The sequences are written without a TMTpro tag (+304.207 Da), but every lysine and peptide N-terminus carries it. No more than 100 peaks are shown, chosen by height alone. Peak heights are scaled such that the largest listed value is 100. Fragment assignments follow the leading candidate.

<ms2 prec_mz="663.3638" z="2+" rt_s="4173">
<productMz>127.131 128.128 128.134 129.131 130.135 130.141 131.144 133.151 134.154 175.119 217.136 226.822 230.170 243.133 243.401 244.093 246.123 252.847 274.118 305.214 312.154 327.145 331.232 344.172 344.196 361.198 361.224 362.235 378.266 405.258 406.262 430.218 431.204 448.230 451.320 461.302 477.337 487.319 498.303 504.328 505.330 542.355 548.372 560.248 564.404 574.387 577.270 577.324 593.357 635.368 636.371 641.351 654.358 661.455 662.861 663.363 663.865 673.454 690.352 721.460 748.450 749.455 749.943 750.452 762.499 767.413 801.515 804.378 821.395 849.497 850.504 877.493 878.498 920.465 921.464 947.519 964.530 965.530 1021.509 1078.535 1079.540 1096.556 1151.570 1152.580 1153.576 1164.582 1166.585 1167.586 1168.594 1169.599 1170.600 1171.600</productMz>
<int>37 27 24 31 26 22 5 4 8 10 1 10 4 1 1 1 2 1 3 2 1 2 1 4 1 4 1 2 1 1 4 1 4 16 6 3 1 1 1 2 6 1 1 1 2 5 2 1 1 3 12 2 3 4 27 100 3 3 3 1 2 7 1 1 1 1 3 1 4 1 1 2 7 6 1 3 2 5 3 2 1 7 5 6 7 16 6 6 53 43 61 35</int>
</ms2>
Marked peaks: 175.119: y1; 361.198: y2; 448.230: y3; 577.270: y4; 690.352: y5; 821.395: y6; 920.465: y7; 406.262: b1; 505.330: b2; 636.371: b3; 749.455: b4; 878.498: b5; 965.530: b6; 344.172: y2-NH3; 430.218: y3-H2O; 431.204: y3-NH3; 560.248: y4-NH3; 804.378: y6-NH3; 487.319: b2-H2O; 947.519: b6-H2O; 378.266: a1; 477.337: a2; 721.460: a4; 850.504: a5; 654.358: precursor-H2O²⁺; 663.363: precursor²⁺; 305.214: whole tag; 127.131: tag reporter; 128.128: tag reporter; 128.134: tag reporter; 129.131: tag reporter; 130.135: tag reporter; 130.141: tag reporter; 131.144: tag reporter; 133.151: tag reporter; 134.154: tag reporter; 663.865: precursor²⁺+i; 750.452: b4+i; 921.464: y7+i
Putative peptide: TVMLESWR
Estimated probability: 99%
Mods: only the fixed ones | Molecular formula: C53[13C]7H97N13[15N]2O16S | Intensity explained: 53% | Bond coverage: 7 of 7 | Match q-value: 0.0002 | Neutral mass: 1324.713 Da | Residues whose order the peaks leave open: none

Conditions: Enzyme used for proteolysis: trypsin. For these measurements the instrument was Orbitrap Fusion Lumos.